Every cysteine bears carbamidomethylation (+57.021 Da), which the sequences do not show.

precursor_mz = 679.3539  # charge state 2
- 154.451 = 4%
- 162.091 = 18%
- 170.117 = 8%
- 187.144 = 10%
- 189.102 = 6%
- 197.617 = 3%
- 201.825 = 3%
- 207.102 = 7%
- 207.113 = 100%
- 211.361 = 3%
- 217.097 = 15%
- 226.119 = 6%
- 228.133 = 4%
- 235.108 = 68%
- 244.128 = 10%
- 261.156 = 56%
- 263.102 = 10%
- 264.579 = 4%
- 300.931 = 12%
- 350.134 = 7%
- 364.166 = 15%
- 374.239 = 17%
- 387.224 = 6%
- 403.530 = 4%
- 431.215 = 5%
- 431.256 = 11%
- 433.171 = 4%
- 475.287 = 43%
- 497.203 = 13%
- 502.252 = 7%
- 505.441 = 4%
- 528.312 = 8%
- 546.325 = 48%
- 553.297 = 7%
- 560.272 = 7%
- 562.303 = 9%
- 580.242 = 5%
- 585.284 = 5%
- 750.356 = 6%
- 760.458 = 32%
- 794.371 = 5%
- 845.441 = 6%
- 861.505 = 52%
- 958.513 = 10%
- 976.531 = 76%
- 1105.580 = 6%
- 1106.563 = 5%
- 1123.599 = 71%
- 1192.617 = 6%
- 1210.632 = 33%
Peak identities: 207.113 [a2], 217.097 [b2-H2O], 228.133 [int. IN], 235.108 [b2], 244.128 [y2-NH3], 261.156 [y2], 263.102 [int. FD], 350.134 [int. SFD], 364.166 [b3-H2O], 374.239 [y3], 387.224 [int. TK(+86.04)A], 431.215 [int. DTK(+86.04)], 431.256 [y7++], 475.287 [y4], 497.203 [b4], 502.252 [int. DTK(+86.04)A], 528.312 [y5-H2O], 546.325 [y5], 553.297 [y9-H2O++], 562.303 [y9++], 580.242 [b5-H2O], 760.458 [y6], 794.371 [b6-H2O], 861.505 [y7], 958.513 [y8-H2O], 976.531 [y8], 1105.580 [y9-H2O], 1123.599 [y9], 1192.617 [y10-H2O], 1210.632 [y10]
Potential peptides: {"FSFDTK(+86.04)ATINK": 0.90}
PTMs: hydroxyisobutyrylation on K6 | Formula: C62H96N14O20 | Calculated mass: 1356.6925 Da | Matched intensity: 86% | Backbone bonds with an ion: 9 of 10 | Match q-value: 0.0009 | Order not shown by the fragments: N10-K11

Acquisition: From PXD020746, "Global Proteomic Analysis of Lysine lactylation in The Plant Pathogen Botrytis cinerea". Sample conditions: organism: Botrytis cinerea; strain: B05.10; material: mycelium; genotype: wild type; medium: YEPD; extract: anti-lactyllysine enriched tryptic peptides. Proteins were cut into peptides with trypsin. Precursors were fragmented using HCD; instrument: Q Exactive HF.